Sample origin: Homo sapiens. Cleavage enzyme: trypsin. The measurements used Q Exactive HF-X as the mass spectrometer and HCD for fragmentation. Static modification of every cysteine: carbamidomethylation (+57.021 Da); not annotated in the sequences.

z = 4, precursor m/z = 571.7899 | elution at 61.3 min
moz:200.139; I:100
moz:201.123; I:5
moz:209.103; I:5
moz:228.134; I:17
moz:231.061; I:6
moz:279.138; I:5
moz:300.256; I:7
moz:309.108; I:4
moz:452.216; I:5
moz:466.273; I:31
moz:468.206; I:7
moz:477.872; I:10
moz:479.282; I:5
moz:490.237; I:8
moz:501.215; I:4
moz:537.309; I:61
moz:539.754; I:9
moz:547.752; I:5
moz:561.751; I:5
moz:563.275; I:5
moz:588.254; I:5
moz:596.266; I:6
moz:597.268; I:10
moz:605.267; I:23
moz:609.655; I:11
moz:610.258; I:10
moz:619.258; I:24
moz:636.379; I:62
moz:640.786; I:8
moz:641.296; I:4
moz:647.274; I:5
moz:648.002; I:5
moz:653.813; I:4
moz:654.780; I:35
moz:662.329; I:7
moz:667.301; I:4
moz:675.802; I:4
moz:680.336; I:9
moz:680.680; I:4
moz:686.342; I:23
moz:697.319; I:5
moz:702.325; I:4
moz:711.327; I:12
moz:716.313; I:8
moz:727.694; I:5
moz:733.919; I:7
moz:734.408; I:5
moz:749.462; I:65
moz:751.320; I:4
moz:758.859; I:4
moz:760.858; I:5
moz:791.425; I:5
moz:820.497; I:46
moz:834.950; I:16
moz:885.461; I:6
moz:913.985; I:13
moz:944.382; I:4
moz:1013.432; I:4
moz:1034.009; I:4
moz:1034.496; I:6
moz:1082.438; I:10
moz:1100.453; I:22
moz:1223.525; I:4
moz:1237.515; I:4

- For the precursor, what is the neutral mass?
  2283.130 Da, from (m/z − 1.00728) × 4.

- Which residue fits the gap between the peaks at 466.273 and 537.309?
  Taking the difference yields 71.036, in agreement with alanine (A), residue mass 71.037.

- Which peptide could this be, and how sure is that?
  NIDDGTSDR[Label:13C(6)]PYSHALVAGIDR[Label:13C(6)] 99%

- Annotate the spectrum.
  a2 200.139
y7 749.462
y6 636.379
y5 537.309
y8 820.497
y4 466.273
y19³⁺ 686.342
b2 228.134
y15²⁺ 834.950
y17²⁺ 913.985
y17³⁺ 609.655
y13²⁺ 733.919
int DD 231.061
y16²⁺ 885.461
y14²⁺ 791.425
y2-NH3 279.138
y18³⁺ 648.002
y9²⁺ 479.282
int HA 209.103
b11-NH3 1223.525

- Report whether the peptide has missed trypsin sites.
  There are none.

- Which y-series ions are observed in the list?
  y4, y5, y6, y7, y8, y9, y13, y14, y15, y16, y17, y18 and y19.

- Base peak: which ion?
  For m/z 200.139, the assignment is a2: the first 2 residues (NI), charge 1+, minus CO.